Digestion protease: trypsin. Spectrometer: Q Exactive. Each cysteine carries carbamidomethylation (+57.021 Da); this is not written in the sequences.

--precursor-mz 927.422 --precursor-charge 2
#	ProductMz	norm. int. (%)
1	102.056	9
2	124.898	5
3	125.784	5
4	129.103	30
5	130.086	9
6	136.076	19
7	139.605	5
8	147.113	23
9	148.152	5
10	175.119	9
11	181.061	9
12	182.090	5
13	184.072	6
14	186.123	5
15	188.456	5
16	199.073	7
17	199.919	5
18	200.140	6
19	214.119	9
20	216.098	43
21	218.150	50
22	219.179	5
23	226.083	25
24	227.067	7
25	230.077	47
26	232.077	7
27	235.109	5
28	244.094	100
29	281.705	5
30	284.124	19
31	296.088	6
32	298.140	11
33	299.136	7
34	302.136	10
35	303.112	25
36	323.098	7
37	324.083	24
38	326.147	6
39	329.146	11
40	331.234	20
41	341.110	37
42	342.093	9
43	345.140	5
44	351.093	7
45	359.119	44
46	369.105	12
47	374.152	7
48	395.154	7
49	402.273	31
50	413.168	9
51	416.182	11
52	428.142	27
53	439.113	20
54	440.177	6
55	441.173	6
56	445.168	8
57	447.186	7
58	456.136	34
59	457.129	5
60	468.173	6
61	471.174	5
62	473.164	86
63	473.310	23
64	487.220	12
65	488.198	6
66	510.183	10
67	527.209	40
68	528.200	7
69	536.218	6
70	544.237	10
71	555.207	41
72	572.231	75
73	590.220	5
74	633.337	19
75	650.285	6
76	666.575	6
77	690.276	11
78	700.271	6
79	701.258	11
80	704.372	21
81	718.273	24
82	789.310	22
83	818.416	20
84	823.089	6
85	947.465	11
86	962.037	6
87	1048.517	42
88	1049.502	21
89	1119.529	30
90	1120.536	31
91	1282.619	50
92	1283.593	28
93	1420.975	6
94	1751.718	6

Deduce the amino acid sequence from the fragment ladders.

The precursor at m/z 927.422 with charge 2+ has a neutral mass of 1852.829 Da.

The y-ion series, read from the C-terminus, with a start of 19.018 (water plus a proton):
y1 147.113: +128.095 = K
y2 218.150: +71.037 = A
y3 331.234: +113.084 = L/I
y4 402.273: +71.039 = A
y5 473.310: +71.037 = A
y6 633.337: +160.027 = C(+57.02)
y7 704.372: +71.035 = A
y8 818.416: +114.044 = N
y9 947.465: +129.049 = E
y10 1048.517: +101.052 = T
y12 1282.619: +234.102 = possibly A + Y, or F + S, or H + P (order not shown)
MH+ minus the last y ion: 571.22 = an unresolved gap

b ladder, read from the N-terminal end, beginning with a proton (1.007):
b2 244.094: +243.087 = possibly D + Q, or E + N, or G + W (order not shown)
b3 359.119: +115.025 = D
b4 473.164: +114.045 = N
b5 572.231: +99.067 = V

Combined: (243.087 Da)DNV(234.102 Da)TENACAALAK. These steps give only the mass of each gap. Leu and Ile weigh the same, so both are written L.

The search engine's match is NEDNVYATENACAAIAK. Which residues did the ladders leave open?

243.087: NE, 243.086 by calculation
234.102: YA, 234.100 by calculation
Total: 1852.826 Da calculated, 1852.829 Da from the precursor.

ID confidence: 99%
Explained peaks:
* 147.113 = y1
* 218.150 = y2
* 331.234 = y3
* 402.273 = y4
* 473.310 = y5
* 633.337 = y6
* 704.372 = y7
* 818.416 = y8
* 947.465 = y9
* 1048.517 = y10
* 1119.529 = y11
* 1282.619 = y12
* 244.094 = b2
* 359.119 = b3
* 473.164 = b4
* 572.231 = b5
* 129.103 = y1-H2O
* 130.086 = y1-NH3
* 200.140 = y2-H2O
* 226.083 = b2-H2O
* 227.067 = b2-NH3
* 341.110 = b3-H2O
* 342.093 = b3-NH3
* 456.136 = b4-NH3
* 555.207 = b5-NH3
* 718.273 = b6-NH3
* 789.310 = b7-NH3
* 216.098 = a2
* 445.168 = a4
* 544.237 = a5
* 186.123 = int(NV-CO)
* 214.119 = int(NV)
* 230.077 = int(DN)
* 232.077 = int(AC)
* 235.109 = int(YA)
* 284.124 = int(ATE-H2O)
* 302.136 = int(ATE)
* 303.112 = int(ACA)
* 329.146 = int(DNV)
* 345.140 = int(TEN)
* 374.152 = int(ACAA)
* 102.056 = imm. E
* 136.076 = imm. Y
* 1120.536 = y11 iso1